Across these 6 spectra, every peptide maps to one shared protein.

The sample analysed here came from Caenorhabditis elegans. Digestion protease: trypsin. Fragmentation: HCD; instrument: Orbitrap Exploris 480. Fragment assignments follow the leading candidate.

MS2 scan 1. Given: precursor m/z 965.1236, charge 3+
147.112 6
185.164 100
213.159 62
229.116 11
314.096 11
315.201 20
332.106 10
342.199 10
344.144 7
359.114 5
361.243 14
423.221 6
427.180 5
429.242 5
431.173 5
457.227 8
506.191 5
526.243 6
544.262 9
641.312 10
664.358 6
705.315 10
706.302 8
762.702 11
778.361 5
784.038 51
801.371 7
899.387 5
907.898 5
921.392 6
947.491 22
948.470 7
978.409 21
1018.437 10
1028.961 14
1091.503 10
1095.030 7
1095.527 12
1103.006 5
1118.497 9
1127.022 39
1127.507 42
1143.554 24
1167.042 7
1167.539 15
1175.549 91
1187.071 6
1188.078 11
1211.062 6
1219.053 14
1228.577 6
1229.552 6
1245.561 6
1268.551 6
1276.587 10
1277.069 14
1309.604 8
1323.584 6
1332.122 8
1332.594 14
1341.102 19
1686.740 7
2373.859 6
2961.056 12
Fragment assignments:
  147.112 y1
  315.201 y3
  429.242 y4
  705.315 y6
  921.392 y8
  978.409 y9
  1091.503 y10
  1228.577 y11
  1686.740 y15
  907.898 y16++
  1028.961 y18++
  1127.022 y20++
  1175.549 y21++
  1219.053 y22++
  1276.587 y23++
  1341.102 y24++
  213.159 b2
  342.199 b3
  457.227 b4
  544.262 b5
  641.312 b6
  1095.030 b20++
  899.387 y16-NH3++
  1118.497 y20-NH3++
  1143.554 y21-CH4SO++
  1167.042 y21-NH3++
  1187.071 y22-CH4SO++
  1332.594 y24-NH3++
  526.243 b5-H2O
  948.470 b9-H2O
  185.164 a2
  229.116 internal VE
  314.096 internal EDS-H2O
  332.106 internal EDS
  344.144 internal VED
  423.221 internal PPVE
  431.173 internal VEDS
  1095.527 b20++ 13C
  1167.539 y21-NH3++ 13C
Interpretation: IVEDSPPVELQSENQHLGTDM(ox)ENPAK (99%)

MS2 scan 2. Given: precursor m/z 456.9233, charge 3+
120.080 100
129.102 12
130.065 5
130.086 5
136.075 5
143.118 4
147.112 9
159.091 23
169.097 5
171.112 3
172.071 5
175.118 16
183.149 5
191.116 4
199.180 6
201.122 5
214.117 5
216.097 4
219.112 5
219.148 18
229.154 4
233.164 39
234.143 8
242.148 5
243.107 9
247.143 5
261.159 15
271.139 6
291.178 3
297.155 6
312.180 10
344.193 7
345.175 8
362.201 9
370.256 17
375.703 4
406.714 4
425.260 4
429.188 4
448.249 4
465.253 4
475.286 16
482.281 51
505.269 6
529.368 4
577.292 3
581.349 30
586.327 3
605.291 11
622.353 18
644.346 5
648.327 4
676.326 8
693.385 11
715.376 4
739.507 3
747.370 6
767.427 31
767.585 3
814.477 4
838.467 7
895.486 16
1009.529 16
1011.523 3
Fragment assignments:
  175.118 y1
  312.180 y2
  425.260 y3
  482.281 y4
  581.349 y5
  291.178 y5++
  767.427 y6
  838.467 y7
  895.486 y8
  448.249 y8++
  1009.529 y9
  505.269 y9++
  261.159 b2
  465.253 y4-NH3
  375.703 y6-NH3++
  233.164 a2
  143.118 internal GI-CO
  171.112 internal GI
  172.071 internal NG
  214.117 internal VN
  219.148 internal FV-CO
  243.107 internal NGA
  247.143 internal FV
  271.139 internal VNG
  429.188 internal NGAW
  120.080 F immonium
  159.091 W immonium
Interpretation: IFVNGAWVGIHR (99%)

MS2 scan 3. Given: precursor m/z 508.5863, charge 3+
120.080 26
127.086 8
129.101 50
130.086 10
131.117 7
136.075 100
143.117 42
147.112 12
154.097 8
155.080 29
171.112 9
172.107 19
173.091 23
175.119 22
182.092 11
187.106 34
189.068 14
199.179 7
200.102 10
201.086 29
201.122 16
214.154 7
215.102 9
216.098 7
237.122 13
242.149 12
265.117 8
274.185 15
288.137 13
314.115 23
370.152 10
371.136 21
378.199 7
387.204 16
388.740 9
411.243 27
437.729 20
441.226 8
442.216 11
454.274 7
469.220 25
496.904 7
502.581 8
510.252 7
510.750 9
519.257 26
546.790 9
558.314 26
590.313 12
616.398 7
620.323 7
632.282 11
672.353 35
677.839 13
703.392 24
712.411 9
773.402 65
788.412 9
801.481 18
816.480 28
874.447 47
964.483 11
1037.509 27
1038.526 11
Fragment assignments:
  175.119 y1
  274.185 y2
  411.243 y3
  558.314 y4
  672.353 y5
  773.402 y6
  387.204 y6++
  874.447 y7
  437.729 y7++
  1037.509 y8
  519.257 y8++
  442.216 y11+++
  200.102 b2
  378.199 y6-H2O++
  510.252 y8-H2O++
  510.750 y8-NH3++
  182.092 b2-H2O
  314.115 b3-NH3
  370.152 b4-H2O
  371.136 b4-NH3
  469.220 b5-H2O
  632.282 b6-H2O
  172.107 a2
  502.581 precursor-H2O+++
  189.068 internal MG
  216.098 internal TN
  237.122 internal YT-CO
  265.117 internal YT
  288.137 internal MGV
  120.080 F immonium
  136.075 Y immonium
Interpretation: QAMGVYTTNFHVR (99%)

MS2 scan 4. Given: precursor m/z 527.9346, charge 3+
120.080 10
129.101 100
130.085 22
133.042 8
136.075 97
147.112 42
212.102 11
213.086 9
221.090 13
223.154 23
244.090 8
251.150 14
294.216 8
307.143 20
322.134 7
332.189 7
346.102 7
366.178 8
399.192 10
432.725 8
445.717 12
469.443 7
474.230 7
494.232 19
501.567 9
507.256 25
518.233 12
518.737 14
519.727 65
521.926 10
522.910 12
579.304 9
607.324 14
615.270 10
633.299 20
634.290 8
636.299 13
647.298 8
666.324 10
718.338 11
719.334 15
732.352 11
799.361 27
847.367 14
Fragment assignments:
  147.112 y1
  332.189 y3
  647.298 y6
  718.338 y7
  847.367 y8
  666.324 y12++
  251.150 b2
  366.178 b3
  494.232 b4
  607.324 b5
  432.725 b7++
  129.101 y1-H2O
  130.085 y1-NH3
  223.154 a2
  521.926 precursor-H2O+++
Interpretation: HIDQLKEAADEANK (99%)

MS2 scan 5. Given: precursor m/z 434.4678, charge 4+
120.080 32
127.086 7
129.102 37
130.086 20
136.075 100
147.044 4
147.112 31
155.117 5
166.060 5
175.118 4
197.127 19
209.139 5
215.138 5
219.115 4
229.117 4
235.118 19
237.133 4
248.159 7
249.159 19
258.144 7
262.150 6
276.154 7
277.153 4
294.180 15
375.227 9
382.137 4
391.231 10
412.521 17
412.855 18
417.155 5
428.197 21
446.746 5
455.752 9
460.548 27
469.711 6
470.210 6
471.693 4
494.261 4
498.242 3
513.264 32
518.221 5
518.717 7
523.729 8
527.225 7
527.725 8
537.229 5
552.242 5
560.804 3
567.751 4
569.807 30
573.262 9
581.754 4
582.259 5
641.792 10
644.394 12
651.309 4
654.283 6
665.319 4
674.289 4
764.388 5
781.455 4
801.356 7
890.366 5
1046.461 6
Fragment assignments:
  147.112 y1
  248.159 y2
  537.229 y4
  674.289 y5
  890.366 y7
  1046.461 y9
  523.729 y9++
  573.262 y10++
  641.792 y11++
  428.197 y11+++
  460.548 y12+++
  498.242 y13+++
  129.102 y1-H2O
  130.086 y1-NH3
  215.138 a2
Interpretation: ELLPHVGVSEHC(cam)ETK (99%)

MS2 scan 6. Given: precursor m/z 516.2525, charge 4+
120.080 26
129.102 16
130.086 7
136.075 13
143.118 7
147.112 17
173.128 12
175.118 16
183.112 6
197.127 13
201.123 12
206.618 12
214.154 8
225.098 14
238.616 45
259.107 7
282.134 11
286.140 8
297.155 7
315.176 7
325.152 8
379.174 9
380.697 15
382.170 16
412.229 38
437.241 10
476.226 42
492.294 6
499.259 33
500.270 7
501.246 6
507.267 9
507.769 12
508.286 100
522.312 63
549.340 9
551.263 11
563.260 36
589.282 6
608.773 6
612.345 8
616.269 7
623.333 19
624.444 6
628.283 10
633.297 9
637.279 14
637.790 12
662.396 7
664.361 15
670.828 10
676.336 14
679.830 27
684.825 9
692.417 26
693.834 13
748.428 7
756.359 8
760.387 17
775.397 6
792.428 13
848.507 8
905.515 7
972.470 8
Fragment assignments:
  175.118 y1
  379.174 y3
  476.226 y4
  238.616 y4++
  563.260 y5
  282.134 y5++
  676.336 y6
  225.098 b2
  501.246 b4
  616.269 b5
  972.470 b8
  551.263 b9++
  608.773 b10++
  637.279 b11++
  693.834 b12++
  315.176 y3-CH4SO
  412.229 y4-CH4SO
  206.618 y4-CH4SO++
  499.259 y5-CH4SO
  612.345 y6-CH4SO
  628.283 b11-H2O++
  684.825 b12-H2O++
  286.140 internal DGI
  136.075 Y immonium
Interpretation: HSLYDKLDEDGIISPGM(ox)R (99%)

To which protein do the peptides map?
DNA-directed RNA polymerase II subunit RPB2 (rpb-2, Q10578).

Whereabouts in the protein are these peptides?
IVEDSPPVELQSENQHLGTDMENPAK (65-90), ELLPHVGVSEHCETK (352-366), IFVNGAWVGIHR (573-584), HIDQLKEAADEANK (645-658), QAMGVYTTNFHVR (737-749), HSLYDKLDEDGIISPGMR (848-865).

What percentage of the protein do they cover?
98 out of 1193 residues (8%).